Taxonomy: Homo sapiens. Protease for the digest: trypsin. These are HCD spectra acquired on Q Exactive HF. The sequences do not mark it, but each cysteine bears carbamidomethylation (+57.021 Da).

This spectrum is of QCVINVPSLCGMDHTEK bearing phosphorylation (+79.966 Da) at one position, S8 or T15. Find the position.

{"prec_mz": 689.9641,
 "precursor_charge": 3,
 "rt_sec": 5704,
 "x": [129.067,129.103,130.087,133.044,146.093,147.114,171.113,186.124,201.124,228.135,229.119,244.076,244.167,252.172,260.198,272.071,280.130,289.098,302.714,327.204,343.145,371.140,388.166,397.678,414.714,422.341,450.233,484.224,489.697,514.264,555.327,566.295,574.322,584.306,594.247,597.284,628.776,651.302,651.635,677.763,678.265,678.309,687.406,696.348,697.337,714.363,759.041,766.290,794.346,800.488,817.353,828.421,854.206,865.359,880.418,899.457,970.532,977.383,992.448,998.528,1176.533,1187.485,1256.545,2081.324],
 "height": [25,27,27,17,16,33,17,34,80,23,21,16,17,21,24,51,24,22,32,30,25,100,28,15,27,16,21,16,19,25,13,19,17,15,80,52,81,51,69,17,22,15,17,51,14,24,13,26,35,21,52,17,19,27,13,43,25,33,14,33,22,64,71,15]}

The fragment evidence, y4 at 514.264, y7 at 817.353 and y8 at 977.383, agrees with S8 but not with T15. S8 is the site: QCVINVPS[Phospho]LCGMDHTEK.

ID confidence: 99%
Annotated peaks: 129.103 (y1-H2O), 130.087 (y1-NH3), 133.044 (immonium C(cam)), 147.114 (y1), 272.071 (b2-NH3), 289.098 (b2), 327.204 (internal-VIN), 371.140 (b3-NH3), 388.166 (b3), 484.224 (b4-NH3), 514.264 (y4), 597.284 (b5-H2O), 628.776 (y11-H3PO4²⁺), 677.763 (y11²⁺), 678.265 (y11²⁺ isotope), 678.309 (y12-H3PO4²⁺), 696.348 (b6-H2O), 697.337 (b6-NH3), 714.363 (b6), 817.353 (y7), 977.383 (y8), 1256.545 (y11-H3PO4)